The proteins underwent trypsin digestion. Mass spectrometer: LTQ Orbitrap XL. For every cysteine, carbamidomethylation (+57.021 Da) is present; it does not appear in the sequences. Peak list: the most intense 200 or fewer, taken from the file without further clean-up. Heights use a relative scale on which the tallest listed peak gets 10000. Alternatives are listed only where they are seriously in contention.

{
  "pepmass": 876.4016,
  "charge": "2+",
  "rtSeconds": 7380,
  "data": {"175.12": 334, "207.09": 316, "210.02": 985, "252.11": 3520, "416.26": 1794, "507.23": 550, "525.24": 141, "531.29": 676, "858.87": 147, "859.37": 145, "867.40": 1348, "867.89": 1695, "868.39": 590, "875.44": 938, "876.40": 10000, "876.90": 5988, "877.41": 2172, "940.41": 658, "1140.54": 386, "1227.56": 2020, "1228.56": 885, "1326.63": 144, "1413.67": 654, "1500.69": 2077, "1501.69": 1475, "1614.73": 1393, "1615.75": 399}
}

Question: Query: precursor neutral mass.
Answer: 1750.789 Da = 2 × (m/z − 1.00728).

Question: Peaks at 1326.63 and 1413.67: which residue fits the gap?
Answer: Peak-to-peak difference 87.04; matches serine (S), residue mass 87.03.

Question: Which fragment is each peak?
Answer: 175.12 y1 +R | 416.26 y4 +GLA | 531.29 y5 +D | 940.41 y8 +MYD | 1140.54 y10 +SL | 1227.56 y11 +S | 1326.63 y12 +V | 1413.67 y13 +S | 1500.69 y14 +S | 1614.73 y15 +N | 252.11 b2 +HN | 525.24 b5 +SSV | 507.23 b5-18 | 867.40 precursor-18^2 | 867.89 precursor-17^2 | 876.40 precursor^2 | 868.39 precursor-17^2 13C | 876.90 precursor^2 13C | 877.41 precursor^2 13C2 | 1228.56 y11 13C | 1501.69 y14 13C

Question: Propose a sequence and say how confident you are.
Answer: HNSSVSSLMYDDGLAR (prob. 0.99)

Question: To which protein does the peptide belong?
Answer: Sigma factor AlgU regulatory protein MucB (mucB, Q88MY9), residues 240 to 255.